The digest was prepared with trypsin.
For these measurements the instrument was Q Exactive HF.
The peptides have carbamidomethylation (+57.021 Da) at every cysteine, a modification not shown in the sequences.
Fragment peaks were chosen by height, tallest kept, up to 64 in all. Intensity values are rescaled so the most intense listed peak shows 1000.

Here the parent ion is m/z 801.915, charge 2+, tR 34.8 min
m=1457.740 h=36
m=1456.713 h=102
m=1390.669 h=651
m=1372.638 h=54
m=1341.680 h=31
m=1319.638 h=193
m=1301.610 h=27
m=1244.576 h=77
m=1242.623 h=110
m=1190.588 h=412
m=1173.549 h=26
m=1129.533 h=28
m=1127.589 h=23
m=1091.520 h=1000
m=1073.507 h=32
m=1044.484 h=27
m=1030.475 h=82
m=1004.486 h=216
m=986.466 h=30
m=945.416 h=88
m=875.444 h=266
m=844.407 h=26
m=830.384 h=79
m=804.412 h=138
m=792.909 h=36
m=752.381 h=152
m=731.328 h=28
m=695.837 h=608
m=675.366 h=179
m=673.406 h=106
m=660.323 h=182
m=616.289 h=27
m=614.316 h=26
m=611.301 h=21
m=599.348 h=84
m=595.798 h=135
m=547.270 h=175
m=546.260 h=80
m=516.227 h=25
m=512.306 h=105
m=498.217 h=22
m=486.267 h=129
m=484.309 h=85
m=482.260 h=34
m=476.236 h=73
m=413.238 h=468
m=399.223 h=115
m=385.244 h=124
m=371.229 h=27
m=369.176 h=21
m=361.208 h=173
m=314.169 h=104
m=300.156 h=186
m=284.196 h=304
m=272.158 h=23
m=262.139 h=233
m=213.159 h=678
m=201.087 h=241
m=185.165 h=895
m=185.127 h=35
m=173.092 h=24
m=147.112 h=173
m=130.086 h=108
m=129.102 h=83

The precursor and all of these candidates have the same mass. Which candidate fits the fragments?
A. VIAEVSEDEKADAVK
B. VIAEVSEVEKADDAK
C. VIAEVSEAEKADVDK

Final answer: C, VIAEVSEAEKADVDK.

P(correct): 99%
Explained peaks: y10 at 1091.52, a2 at 185.17, b2 at 213.16, y13 at 1390.67, y13^2 at 695.84, b4 at 413.24, y11 at 1190.59, b3 at 284.20, y8 at 875.44, internal-AE at 201.09, y2 at 262.14, y9 at 1004.49, y12 at 1319.64, internal-AEV at 300.16, y12^2 at 660.32, y6 at 675.37, y5 at 547.27, y1 at 147.11, y3 at 361.21, y14^2 at 752.38, y7 at 804.41, y11^2 at 595.80, a4 at 385.24, b12 at 1242.62, y1-17 at 130.09, b5 at 512.31, internal-IAE at 314.17, b14 at 1456.71, a5 at 484.31, y1-18 at 129.10, y10^2 at 546.26, y4 at 476.24, prec-18^2 at 792.91, internal-IA at 185.13, y10-18 at 1073.51, b13 at 1341.68, y12-18 at 1301.61, internal-AE-28 at 173.09, b11 at 1127.59